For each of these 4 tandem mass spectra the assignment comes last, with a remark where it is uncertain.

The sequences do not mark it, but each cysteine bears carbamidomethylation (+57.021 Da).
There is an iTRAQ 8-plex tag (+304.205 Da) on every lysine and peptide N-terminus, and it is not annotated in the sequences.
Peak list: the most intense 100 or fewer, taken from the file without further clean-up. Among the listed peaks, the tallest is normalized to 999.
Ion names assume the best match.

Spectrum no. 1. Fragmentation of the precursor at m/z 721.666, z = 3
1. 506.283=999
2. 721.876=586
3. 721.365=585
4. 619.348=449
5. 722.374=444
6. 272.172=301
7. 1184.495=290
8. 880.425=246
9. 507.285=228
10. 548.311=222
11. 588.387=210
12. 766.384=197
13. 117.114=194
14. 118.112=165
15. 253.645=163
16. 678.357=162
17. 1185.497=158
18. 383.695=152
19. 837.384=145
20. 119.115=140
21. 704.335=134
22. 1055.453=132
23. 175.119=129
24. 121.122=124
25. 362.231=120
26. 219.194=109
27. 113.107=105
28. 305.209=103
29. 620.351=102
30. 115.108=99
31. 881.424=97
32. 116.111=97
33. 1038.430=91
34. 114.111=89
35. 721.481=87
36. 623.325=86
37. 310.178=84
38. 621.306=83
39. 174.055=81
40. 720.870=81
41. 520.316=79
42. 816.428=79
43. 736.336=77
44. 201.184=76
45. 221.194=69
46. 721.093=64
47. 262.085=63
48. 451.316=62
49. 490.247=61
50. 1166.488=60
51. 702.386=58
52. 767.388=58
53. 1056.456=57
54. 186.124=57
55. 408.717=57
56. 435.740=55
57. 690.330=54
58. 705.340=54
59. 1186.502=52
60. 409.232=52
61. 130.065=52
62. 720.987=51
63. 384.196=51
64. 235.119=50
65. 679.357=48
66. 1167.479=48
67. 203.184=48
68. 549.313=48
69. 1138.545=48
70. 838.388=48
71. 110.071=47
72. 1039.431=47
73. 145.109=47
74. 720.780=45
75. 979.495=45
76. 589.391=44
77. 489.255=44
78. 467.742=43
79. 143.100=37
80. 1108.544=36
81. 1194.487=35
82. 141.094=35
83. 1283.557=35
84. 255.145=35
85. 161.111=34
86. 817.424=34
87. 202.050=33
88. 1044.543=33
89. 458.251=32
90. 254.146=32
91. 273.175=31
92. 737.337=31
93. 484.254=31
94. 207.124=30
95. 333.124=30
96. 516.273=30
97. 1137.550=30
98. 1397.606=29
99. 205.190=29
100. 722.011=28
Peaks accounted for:
y1 175.119
y2 272.172
y3 409.232
y4 506.283
y4^2 253.645
y5 621.306
y6 736.336
y7 837.384
y8 1055.453
y9 1184.495
y10 1283.557
y11 1397.606
b1 362.231
b2 548.311
b3 619.348
b4 766.384
b5 880.425
b6 979.495
b7 1108.544
y2-NH3 255.145
y4-NH3 489.255
y8-NH3 1038.430
y9-H2O 1166.488
b4-CH4SO 702.386
b5-CH4SO 816.428
b7-CH4SO 1044.543
a2 520.316
internal PH-CO 207.124
internal PH 235.119
internal M[Oxidation]N 262.085
internal AM[Oxidation]N 333.124
H immonium 110.071
tag reporter 113.107
tag reporter 114.111
tag reporter 115.108
tag reporter 116.111
tag reporter 117.114
tag reporter 118.112
tag reporter 119.115
tag reporter 121.122
y4^2 isotope 254.146
y2 isotope 273.175
y4 isotope 507.285
b2 isotope 549.313
b3 isotope 620.351
y6 isotope 737.337
b4 isotope 767.388
b5-CH4SO isotope 817.424
y7 isotope 838.388
b5 isotope 881.424
y8-NH3 isotope 1039.431
y8 isotope 1056.456
y9 isotope 1185.497
y9 2nd isotope 1186.502
Suggested sequence: GWAM[Oxidation]NVEW[Dioxidation]TDDPHPR
Chance of being right: 90%
Other candidates: none close
Modifications: oxidation on M4 and dioxidation on W8; Backbone bonds with an ion: 14 of 14; Protein: Multifunctional fusion protein (rbcS, Q9TK51); Position in protein: 30-44

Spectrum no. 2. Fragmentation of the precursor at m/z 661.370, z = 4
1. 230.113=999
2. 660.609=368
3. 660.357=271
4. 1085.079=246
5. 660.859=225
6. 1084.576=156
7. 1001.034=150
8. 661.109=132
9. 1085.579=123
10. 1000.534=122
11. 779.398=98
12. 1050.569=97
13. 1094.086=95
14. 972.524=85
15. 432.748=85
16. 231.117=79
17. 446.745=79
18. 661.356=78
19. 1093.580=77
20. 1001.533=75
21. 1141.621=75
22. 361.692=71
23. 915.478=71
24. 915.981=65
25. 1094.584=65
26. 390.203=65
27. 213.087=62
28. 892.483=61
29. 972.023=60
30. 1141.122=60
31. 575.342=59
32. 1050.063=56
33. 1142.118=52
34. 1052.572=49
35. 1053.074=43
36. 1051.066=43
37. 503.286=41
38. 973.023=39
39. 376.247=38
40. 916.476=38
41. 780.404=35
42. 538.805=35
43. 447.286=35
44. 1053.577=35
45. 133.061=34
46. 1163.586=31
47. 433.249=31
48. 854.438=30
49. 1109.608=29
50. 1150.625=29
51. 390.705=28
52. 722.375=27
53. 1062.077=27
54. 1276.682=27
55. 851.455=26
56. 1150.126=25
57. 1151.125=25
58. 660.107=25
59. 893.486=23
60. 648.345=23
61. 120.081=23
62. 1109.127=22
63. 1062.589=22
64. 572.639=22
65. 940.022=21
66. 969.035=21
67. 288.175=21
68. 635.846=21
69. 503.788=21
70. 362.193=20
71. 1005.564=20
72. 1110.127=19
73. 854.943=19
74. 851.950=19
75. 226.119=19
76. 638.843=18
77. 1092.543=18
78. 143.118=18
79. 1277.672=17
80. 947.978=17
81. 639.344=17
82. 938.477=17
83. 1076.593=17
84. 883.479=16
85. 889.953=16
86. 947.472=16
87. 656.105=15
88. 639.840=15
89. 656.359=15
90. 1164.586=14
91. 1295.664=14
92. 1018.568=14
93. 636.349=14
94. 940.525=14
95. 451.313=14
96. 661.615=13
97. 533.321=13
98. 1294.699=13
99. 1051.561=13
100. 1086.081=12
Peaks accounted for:
b1 376.247
b2 447.286
b3 575.342
b4 722.375
b5 779.398
b6 892.483
b7 1005.564
b8 1076.593
y2-H2O 226.119
prec-NH3^4 656.359
b5 isotope 780.404
b6 isotope 893.486
Suggested sequence: AAQM[Oxidation]GILALMVHEQLGVSLLPQ at M+3
Chance of being right: 80%
Other candidates: AAQM[Oxidation]GILALMVHEQ[Deamidated]LGVSLLPQ at M+2 (5%)

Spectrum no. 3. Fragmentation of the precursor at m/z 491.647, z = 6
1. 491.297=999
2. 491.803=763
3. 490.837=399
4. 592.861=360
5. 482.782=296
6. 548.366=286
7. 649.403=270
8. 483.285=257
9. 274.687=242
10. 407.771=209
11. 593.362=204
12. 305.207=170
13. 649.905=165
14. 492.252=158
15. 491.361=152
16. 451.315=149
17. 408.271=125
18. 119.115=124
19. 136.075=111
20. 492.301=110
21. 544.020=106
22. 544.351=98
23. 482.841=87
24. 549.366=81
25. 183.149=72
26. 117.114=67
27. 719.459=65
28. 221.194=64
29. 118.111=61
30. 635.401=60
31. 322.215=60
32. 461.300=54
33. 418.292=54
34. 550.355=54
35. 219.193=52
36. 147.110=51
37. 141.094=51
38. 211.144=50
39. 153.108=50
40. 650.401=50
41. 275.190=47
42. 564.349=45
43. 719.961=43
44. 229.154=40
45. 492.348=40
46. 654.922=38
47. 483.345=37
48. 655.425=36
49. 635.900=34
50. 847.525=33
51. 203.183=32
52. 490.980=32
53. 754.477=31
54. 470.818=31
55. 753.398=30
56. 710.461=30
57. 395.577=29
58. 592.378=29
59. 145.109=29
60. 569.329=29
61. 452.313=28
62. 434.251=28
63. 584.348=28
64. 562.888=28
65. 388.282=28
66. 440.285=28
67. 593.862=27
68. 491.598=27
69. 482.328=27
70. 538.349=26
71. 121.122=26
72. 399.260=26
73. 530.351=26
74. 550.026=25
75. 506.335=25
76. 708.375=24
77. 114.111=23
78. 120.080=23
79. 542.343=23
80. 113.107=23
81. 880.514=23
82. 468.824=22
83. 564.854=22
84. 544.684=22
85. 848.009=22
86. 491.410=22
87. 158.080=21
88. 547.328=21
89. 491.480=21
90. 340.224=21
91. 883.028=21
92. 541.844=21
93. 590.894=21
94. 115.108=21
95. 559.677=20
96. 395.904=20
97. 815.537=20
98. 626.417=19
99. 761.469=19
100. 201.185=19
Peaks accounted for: none made
Suggested sequence: no reliable match

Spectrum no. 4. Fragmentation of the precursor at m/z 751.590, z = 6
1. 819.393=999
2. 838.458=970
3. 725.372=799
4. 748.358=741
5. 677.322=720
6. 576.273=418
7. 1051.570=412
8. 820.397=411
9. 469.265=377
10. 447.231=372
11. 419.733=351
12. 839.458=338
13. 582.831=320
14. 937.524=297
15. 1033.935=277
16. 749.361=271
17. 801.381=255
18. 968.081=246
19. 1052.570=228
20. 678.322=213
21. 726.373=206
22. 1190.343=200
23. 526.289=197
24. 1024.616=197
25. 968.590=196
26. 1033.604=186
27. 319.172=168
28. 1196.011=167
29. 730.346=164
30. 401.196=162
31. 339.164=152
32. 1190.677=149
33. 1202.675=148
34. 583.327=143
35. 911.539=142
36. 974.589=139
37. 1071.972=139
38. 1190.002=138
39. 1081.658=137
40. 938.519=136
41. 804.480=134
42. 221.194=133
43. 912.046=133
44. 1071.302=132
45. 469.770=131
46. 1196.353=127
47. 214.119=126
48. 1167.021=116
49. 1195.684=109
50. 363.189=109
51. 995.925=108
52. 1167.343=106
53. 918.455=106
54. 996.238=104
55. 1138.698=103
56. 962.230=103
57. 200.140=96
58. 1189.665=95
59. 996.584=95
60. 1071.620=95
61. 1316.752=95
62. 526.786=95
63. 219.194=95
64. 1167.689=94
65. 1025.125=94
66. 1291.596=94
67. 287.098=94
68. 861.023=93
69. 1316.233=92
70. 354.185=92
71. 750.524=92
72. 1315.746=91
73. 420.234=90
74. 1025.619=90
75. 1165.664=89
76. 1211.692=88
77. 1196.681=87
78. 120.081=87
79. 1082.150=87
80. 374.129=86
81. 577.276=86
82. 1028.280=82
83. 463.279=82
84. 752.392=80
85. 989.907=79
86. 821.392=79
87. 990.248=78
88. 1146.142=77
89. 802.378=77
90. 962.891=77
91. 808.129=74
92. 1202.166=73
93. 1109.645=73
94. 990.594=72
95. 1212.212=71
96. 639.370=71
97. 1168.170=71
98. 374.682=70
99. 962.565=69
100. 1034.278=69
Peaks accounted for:
y3 319.172
y4 447.231
y5 576.273
y6 677.322
y6^2 339.164
y7 748.358
y7^2 374.682
y8 819.393
y9 918.455
y14 1291.596
b2 463.279
b4 725.372
b5 838.458
b6 937.524
b7 1051.570
b19^3 962.230
b20^3 995.925
b21^3 1033.604
b22^3 1071.302
b27^3 1195.684
y7-H2O 730.346
y8-H2O 801.381
y8-H2O^2 401.196
internal VN 214.119
internal GGGD 287.098
y5 isotope 577.276
y6 isotope 678.322
b4 isotope 726.373
y7 isotope 749.361
y8-H2O isotope 802.378
y8 isotope 820.397
b5 isotope 839.458
b6 isotope 938.519
b19^3 isotope 962.565
b19^3 2nd isotope 962.891
b21^3 isotope 1033.935
b21^3 2nd isotope 1034.278
b7 isotope 1052.570
b27^3 isotope 1196.011
b27^3 2nd isotope 1196.353
b27^3 3rd isotope 1196.681
Suggested sequence: GTFDLVNILADLSKDKGAITIIGGGDSVAATEQSGR at M+2
Chance of being right: 99%
Other candidates: none close
Modifications: only the fixed ones; Backbone bonds with an ion: 16 of 35; Protein: Phosphoglycerate kinase (PGK1, Q9M7P7); Position in protein: 374-409

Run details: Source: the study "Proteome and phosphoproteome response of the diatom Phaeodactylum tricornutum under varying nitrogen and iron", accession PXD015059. Biological source: Phaeodactylum tricornutum. The diatom Phaeodactylum tricornutum was grown under varying iron levels over a diel cycle, or under short-term nitrogen changes with different nitrogen sources. The proteome and phosphoproteome were profiled with iTRAQ labelling to find phosphorylation changes tied to nutrient status. Proteolysis: trypsin. The experiment used LTQ Orbitrap Velos as its mass spectrometer.